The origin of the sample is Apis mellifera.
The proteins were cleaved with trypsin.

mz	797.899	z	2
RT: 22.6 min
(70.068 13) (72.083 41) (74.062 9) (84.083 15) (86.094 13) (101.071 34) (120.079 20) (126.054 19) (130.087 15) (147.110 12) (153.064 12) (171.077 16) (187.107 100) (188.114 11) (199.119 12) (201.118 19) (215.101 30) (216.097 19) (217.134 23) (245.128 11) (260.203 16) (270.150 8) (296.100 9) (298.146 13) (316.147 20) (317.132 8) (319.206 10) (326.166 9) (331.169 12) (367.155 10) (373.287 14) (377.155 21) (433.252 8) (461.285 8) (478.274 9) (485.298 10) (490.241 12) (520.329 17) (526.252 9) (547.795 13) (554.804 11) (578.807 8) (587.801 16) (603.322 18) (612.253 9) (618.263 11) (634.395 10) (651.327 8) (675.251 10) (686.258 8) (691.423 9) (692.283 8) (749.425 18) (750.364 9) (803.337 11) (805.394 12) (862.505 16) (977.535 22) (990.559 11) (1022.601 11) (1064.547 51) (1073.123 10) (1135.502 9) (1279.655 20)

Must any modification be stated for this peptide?
No, none to report.

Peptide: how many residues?
Number of residues: 14.

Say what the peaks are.
72.083 (V immonium) | 74.062 (T immonium) | 84.083 (K-NH3 immonium) | 86.094 (L/I immonium) | 101.071 (Q immonium) | 120.079 (F immonium) | 130.087 (y_1-NH3) | 147.110 (y_1) | 187.107 (a_2) | 188.114 (a_2 M+1) | 215.101 (b_2) | 216.097 (int(SQ)) | 260.203 (y_2) | 298.146 (b_3-H2O) | 316.147 (b_3) | 373.287 (y_3) | 520.329 (y_4) | 587.801 (y_10-H2O++) | 618.263 (b_6) | 634.395 (y_5) | 749.425 (y_6) | 862.505 (y_7) | 977.535 (y_8) | 1064.547 (y_9) | 1279.655 (y_11)

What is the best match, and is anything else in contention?
DVTSQSDIDNFLLK
Match confidence: almost certain

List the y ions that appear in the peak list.
y1, y2, y3, y4, y5, y6, y7, y8, y9 and y11.

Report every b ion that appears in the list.
b2, b3 and b6.

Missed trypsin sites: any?
No, none.

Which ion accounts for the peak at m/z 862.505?
The m/z 862.505 peak is y_7, meaning the last 7 residues (IDNFLLK), charge 1+.